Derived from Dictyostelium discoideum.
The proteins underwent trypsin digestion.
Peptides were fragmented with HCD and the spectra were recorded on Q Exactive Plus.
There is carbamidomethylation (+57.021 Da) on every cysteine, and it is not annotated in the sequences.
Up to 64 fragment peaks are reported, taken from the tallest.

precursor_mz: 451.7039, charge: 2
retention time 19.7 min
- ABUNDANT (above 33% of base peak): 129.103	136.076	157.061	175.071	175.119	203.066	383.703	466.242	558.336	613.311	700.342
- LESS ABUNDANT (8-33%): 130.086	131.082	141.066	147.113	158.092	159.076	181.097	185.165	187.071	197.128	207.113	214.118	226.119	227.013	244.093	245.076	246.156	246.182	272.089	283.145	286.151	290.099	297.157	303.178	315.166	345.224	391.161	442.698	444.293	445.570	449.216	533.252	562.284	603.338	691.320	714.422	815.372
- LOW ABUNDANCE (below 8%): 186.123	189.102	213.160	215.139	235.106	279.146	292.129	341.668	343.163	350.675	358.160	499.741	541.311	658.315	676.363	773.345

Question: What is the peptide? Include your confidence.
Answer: SDSFYQR, 99%

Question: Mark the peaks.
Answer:
* 136.076 = imm Y
* 158.092 = y1-NH3
* 175.071 = a2
* 175.119 = y1
* 203.066 = b2
* 207.113 = internal-SF-CO
* 235.106 = internal-SF
* 272.089 = b3-H2O
* 286.151 = y2-NH3
* 290.099 = b3
* 292.129 = internal-YQ
* 303.178 = y2
* 341.668 = y5-H2O^2
* 350.675 = y5^2
* 442.698 = precursor-H2O^2
* 449.216 = y3-NH3
* 466.242 = y3
* 613.311 = y4
* 700.342 = y5
* 815.372 = y6

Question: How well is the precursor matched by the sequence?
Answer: The calculated m/z comes out at 451.7038, for an error of +0.3 ppm.

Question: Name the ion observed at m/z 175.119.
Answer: For m/z 175.119, the assignment is y1: the last residue (R), charge 1+.

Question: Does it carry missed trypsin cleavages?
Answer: Missed sites: 0.

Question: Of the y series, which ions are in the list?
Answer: y1, y2, y3, y4, y5 and y6.